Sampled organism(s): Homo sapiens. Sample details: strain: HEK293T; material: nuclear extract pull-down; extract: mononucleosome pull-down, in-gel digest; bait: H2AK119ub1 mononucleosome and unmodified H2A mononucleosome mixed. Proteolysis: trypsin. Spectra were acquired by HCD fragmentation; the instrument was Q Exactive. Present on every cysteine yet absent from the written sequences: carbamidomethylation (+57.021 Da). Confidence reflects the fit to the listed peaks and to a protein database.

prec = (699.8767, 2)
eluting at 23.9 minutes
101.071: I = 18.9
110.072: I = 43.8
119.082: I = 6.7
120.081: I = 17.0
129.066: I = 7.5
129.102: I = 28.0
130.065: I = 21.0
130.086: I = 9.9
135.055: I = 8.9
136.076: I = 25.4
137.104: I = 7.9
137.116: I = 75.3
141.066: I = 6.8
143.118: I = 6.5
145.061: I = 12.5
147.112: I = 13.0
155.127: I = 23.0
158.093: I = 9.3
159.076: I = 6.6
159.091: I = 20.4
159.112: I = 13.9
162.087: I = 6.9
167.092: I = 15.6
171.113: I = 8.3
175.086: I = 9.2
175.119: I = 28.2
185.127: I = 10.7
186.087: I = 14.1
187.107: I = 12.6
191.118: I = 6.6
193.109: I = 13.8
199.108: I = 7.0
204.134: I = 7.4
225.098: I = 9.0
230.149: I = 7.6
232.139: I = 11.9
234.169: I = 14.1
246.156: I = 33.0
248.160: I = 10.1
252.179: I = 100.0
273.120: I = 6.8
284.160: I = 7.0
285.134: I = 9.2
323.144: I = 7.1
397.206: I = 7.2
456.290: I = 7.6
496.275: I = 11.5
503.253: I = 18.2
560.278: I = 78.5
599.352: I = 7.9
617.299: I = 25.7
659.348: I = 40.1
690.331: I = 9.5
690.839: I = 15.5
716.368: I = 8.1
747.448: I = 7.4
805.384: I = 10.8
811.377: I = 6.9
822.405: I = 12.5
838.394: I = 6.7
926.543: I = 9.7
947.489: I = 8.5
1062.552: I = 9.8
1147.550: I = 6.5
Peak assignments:
155.127 y1
252.179 y2
747.448 y7
1062.552 y10
137.116 y1-H2O
234.169 y2-H2O
Plausible peptides: {"EAK(+8.01)GEEPDIAVPK(+8.01)": "low"}
Neutral mass: 1397.739 Da